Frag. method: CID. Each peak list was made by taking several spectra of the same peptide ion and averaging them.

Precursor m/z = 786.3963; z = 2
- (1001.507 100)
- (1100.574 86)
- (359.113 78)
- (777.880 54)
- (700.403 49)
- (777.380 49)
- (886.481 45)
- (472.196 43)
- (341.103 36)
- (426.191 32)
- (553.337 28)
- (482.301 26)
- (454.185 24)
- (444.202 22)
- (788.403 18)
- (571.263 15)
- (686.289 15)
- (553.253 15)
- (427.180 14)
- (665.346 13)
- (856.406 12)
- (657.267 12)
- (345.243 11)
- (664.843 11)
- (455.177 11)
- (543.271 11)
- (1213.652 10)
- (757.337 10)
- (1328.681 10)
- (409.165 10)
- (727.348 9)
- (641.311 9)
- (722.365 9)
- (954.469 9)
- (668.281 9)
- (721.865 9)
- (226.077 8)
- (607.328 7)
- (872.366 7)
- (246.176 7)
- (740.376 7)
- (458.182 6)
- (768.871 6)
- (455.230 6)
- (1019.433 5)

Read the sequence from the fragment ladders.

The precursor is at m/z 786.3963, its charge is 2+, and its neutral mass is 1570.778 Da.

The y ions, taken from the C-terminus, build up from water plus a proton (19.018):
y2 246.176: +227.158 = perhaps A + R, or K + V (order unknown)
y3 345.243: +99.067 = V
y4 482.301: +137.058 = H
y5 553.337: +71.036 = A
y6 700.403: +147.066 = F
y7 886.481: +186.078 = W
y8 1001.507: +115.026 = D
y9 1100.574: +99.067 = V
y10 1213.652: +113.078 = L/I
y11 1328.681: +115.029 = D
Gap from the last y ion to MH+: 243.10 = perhaps D + K, or D + Q, or E + N, or G + W (order unknown)

Take a proton (1.007) as the start and read the b series from the N-terminus:
b? 359.113: +358.106 = a gap that this step does not resolve
b? 472.196: +113.083 = L/I
b? 571.263: +99.067 = V
b? 686.289: +115.026 = D
b? 872.366: +186.077 = W
b? 1019.433: +147.067 = F

From these steps alone: [243.10]DLVDWFAHV[227.158]. Each L may be isoleucine.

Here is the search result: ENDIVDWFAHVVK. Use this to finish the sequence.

243.10 = EN (calculated 243.086)
227.158 = VK (calculated 227.163)
The whole peptide comes to 1570.778 Da, against 1570.778 measured.

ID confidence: high, 99%
Ion assignments: {"b2-H2O": 226.077, "y2": 246.176, "b3-H2O": 341.103, "y3": 345.243, "b3": 359.113, "a4": 444.202, "b4-H2O": 454.185, "int(FAHV)": 455.230, "b4": 472.196, "y4": 482.301, "a5": 543.271, "b5-H2O": 553.253, "y5": 553.337, "b5": 571.263, "y10++": 607.328, "y11++": 664.843, "y11++ isotope": 665.346, "b6-H2O": 668.281, "b6": 686.289, "y6": 700.403, "y12++": 721.865, "y12++ isotope": 722.365, "p-H2O++": 777.380, "p-H2O++ isotope": 777.880, "b7": 872.366, "y7": 886.481, "y8": 1001.507, "b8": 1019.433, "y9": 1100.574, "y10": 1213.652, "y11": 1328.681}